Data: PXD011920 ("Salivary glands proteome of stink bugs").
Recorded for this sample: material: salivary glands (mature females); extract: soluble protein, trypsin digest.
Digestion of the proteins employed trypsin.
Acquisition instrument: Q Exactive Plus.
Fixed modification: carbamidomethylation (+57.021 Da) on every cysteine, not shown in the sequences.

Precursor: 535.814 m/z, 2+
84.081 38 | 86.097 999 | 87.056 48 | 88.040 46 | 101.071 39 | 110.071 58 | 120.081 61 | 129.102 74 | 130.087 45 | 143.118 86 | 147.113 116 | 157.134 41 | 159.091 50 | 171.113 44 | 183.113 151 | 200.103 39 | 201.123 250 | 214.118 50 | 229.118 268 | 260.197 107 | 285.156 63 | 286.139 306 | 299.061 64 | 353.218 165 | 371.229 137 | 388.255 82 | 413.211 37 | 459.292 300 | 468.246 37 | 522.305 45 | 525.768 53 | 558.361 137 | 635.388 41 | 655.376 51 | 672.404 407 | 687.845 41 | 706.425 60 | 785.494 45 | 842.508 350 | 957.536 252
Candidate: LDGLNVAQLK
Confidence: 0.99
Matched intensity: 84%
Bond coverage: 9 of 9
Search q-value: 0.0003
Peaks accounted for:
ion	m/z
K-NH3 immonium	84.081
L/I immonium	86.097
N immonium	87.056
D immonium	88.040
Q immonium	101.071
y1-H2O	129.102
y1-NH3	130.087
internal GL-CO	143.118
y1	147.113
internal GL	171.113
internal AQ	200.103
a2	201.123
internal NV	214.118
b2	229.118
y2	260.197
internal GLN	285.156
b3	286.139
y3-NH3	371.229
y3	388.255
internal NVAQ	413.211
y4	459.292
y5	558.361
y6-NH3	655.376
y6	672.404
y7	785.494
y8	842.508
y9	957.536